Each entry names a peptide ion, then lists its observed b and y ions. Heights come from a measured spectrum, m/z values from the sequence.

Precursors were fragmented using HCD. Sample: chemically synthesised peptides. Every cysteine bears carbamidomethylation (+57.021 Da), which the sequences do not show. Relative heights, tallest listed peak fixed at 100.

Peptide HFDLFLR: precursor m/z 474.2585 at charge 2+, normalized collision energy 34
175.119(33) (y1)
285.135(42) (b2)
288.203(5) (y2)
400.162(9) (b3)
435.271(8) (y3)
513.246(7) (b4)
548.355(61) (y4)
660.314(8) (b5)
663.382(81) (y5)
773.398(1) (b6)
810.451(100) (y6)

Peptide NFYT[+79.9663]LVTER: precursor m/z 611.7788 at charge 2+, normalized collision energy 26
175.119(15) (y1)
262.119(73) (b2)
304.162(12) (y2)
405.209(62) (y3)
425.182(40) (b3)
481.223(13) (y7²⁺)
504.278(88) (y4)
554.757(25) (y8²⁺)
617.362(32) (y5)
798.376(28) (y6)
961.439(100) (y7)

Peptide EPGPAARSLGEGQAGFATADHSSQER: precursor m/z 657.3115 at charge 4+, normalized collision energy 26
175.119(10) (y1)
372.175(5) (y6²⁺)
465.207(5) (y8²⁺)
515.731(12) (y9²⁺)
519.252(5) (y4)
551.250(22) (y10²⁺)
564.252(2) (y16³⁺)
583.259(8) (y17³⁺)
606.284(10) (y5)
624.784(18) (y11²⁺)
625.810(20) (b13²⁺)
653.295(100) (y12²⁺)
661.328(10) (b14²⁺)
688.813(83) (y13²⁺)
701.998(12) (y20³⁺)
725.677(25) (y21³⁺)
743.343(8) (y6)
749.356(12) (y22³⁺)
752.842(8) (y14²⁺)
766.384(20) (b8)
781.353(27) (y15²⁺)
781.707(8) (y23³⁺)
800.714(27) (y24³⁺)
845.874(5) (y16²⁺)
858.370(8) (y7)
874.385(15) (y17²⁺)
929.407(5) (y8)
1030.455(5) (y9)
1101.492(5) (y10)

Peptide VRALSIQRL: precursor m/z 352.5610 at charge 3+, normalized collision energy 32
132.102(3) (y1)
256.177(22) (b2)
264.169(2) (b5²⁺)
288.203(9) (y2)
327.214(26) (b3)
416.262(100) (y3)
440.298(22) (b4)
478.804(1) (y8²⁺)
527.330(45) (b5)
529.346(24) (y4)
616.378(15) (y5)

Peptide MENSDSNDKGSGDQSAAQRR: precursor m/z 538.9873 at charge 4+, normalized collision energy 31
175.119(1) (y1)
261.090(18) (b2)
408.725(14) (y7²⁺)
459.227(5) (y13³⁺)
466.239(2) (y8²⁺)
494.750(10) (y9²⁺)
497.242(4) (y14³⁺)
526.252(4) (y15³⁺)
538.266(17) (y10²⁺)
564.595(13) (y16³⁺)
566.776(100) (y11²⁺)
593.605(17) (y17³⁺)
630.824(2) (y12²⁺)
631.620(42) (y18³⁺)
674.634(14) (y19³⁺)
688.337(12) (y13²⁺)
745.359(12) (y14²⁺)
788.875(1) (y15²⁺)
846.388(7) (y16²⁺)
889.904(1) (y17²⁺)

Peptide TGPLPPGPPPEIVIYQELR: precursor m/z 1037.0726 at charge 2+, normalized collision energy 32
175.119(1) (y1)
256.129(8) (b3)
288.203(2) (y2)
369.213(2) (b4)
466.266(2) (b5)
620.340(2) (b7)
678.880(4) (y11²⁺)
708.367(2) (y5)
727.406(7) (y12²⁺)
755.917(3) (y13²⁺)
804.443(7) (y14²⁺)
821.452(1) (y6)
852.970(100) (y15²⁺)
920.520(1) (y7)
1033.604(1) (y8)
1259.699(3) (y10)
1356.752(6) (y11)
1453.805(8) (y12)
1510.826(5) (y13)
1607.879(11) (y14)
1704.932(10) (y15)

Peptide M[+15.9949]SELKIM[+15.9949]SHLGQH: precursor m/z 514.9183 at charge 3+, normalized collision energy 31
156.077(100) (y1)
235.075(27) (b2)
296.154(8) (y5²⁺)
339.670(5) (y6²⁺)
341.157(23) (y3)
364.117(15) (b3)
413.187(10) (y7²⁺)
454.241(29) (y4)
469.729(29) (y8²⁺)
477.201(4) (b4)
533.777(27) (y9²⁺)
545.257(5) (b9²⁺)
590.319(40) (y10²⁺)
591.300(8) (y5)
630.310(7) (b11²⁺)
654.840(23) (y11²⁺)
678.332(11) (y6)
694.339(21) (b12²⁺)
698.356(34) (y12²⁺)
825.367(7) (y7)
938.451(7) (y8)

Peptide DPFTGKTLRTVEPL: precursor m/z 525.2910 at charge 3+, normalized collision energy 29
132.102(5) (y1)
213.087(7) (b2)
229.155(69) (y2)
360.155(5) (b3)
461.203(5) (b4)
508.780(1) (b9²⁺)
518.225(1) (b5)
557.335(1) (y10²⁺)
558.313(2) (y5)
559.304(3) (b10²⁺)
607.859(2) (y11²⁺)
608.838(11) (b11²⁺)
673.359(100) (b12²⁺)
681.393(6) (y12²⁺)
721.886(8) (b13²⁺)

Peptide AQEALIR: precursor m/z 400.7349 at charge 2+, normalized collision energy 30
175.119(25) (y1)
200.103(27) (b2)
288.203(12) (y2)
329.146(4) (b3)
401.287(17) (y3)
472.324(35) (y4)
601.367(100) (y5)
729.425(2) (y6)